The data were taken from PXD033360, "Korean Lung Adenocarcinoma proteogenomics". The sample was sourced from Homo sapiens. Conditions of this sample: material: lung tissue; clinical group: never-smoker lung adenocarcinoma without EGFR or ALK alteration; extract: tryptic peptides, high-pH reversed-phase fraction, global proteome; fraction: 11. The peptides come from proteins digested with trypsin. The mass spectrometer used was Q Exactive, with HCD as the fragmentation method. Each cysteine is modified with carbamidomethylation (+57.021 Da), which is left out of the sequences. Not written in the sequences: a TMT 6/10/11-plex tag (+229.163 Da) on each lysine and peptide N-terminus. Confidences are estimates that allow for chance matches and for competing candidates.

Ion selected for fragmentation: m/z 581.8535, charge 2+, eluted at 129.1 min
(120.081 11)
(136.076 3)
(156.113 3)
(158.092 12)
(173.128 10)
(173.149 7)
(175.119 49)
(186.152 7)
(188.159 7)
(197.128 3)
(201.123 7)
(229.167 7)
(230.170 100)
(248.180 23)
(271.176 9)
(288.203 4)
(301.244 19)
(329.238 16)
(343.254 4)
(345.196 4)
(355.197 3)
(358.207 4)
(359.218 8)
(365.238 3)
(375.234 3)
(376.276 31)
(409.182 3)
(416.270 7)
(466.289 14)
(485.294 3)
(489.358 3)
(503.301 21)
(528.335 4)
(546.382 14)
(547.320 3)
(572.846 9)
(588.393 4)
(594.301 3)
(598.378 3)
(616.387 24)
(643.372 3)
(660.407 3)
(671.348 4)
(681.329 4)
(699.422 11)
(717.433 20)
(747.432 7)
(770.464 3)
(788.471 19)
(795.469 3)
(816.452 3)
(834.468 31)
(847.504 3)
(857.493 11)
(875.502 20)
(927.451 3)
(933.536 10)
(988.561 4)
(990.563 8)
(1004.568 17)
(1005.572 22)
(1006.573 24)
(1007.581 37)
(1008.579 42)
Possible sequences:
1) VSSITASLR | 0.99
Modifications: only the fixed ones
Error: +0.4 ppm
Bond coverage: 8 of 8
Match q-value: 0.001
Measured neutral mass: 1161.692 Da
Termini: one end was not made by the enzyme
Order taken from the database: none
Peaks accounted for:
| m/z | ion |
|---|---|
| 158.092 | y1-17 |
| 173.128 | internal SI-28 |
| 175.119 | y1 |
| 201.123 | internal SI |
| 230.170 | whole tag |
| 271.176 | y2-17 |
| 288.203 | y2 |
| 301.244 | a1 |
| 329.238 | b1 |
| 358.207 | y3-17 |
| 375.234 | y3 |
| 416.270 | b2 |
| 485.294 | b3-18 |
| 503.301 | b3 |
| 547.320 | y5 |
| 572.846 | p-18(2+) |
| 588.393 | a4 |
| 598.378 | b4-18 |
| 616.387 | b4 |
| 643.372 | y6-17 |
| 660.407 | y6 |
| 699.422 | b5-18 |
| 717.433 | b5 |
| 747.432 | y7 |
| 770.464 | b6-18 |
| 788.471 | b6 |
| 816.452 | y8-18 |
| 834.468 | y8 |
| 847.504 | a7 |
| 857.493 | b7-18 |
| 875.502 | b7 |